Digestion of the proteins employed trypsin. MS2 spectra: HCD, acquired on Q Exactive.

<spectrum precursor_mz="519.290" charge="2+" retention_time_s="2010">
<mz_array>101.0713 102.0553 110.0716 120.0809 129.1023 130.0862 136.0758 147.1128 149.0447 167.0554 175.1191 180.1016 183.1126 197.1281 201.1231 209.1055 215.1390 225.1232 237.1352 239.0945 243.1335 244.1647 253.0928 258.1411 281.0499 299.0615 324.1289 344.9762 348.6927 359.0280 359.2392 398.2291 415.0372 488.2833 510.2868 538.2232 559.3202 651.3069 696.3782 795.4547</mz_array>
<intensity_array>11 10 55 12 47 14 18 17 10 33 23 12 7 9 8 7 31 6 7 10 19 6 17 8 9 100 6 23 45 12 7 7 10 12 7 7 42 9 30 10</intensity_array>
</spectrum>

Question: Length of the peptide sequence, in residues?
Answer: The peptide has 9 residues.

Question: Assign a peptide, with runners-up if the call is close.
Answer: ELVHAEALR
Posterior probability: 99%
Other possibilities: none found

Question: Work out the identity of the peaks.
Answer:
* 175.1191 = y1
* 359.2392 = y3
* 488.2833 = y4
* 559.3202 = y5
* 696.3782 = y6
* 348.6927 = y6++
* 795.4547 = y7
* 398.2291 = y7++
* 243.1335 = b2
* 225.1232 = b2-H2O
* 102.0553 = a1
* 215.1390 = a2
* 510.2868 = p-H2O++
* 209.1055 = HA internal
* 237.1352 = VH internal
* 110.0716 = immonium H

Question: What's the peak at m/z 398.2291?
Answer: At m/z 398.2291: y7++, corresponding to the last 7 residues (VHAEALR), charge 2+.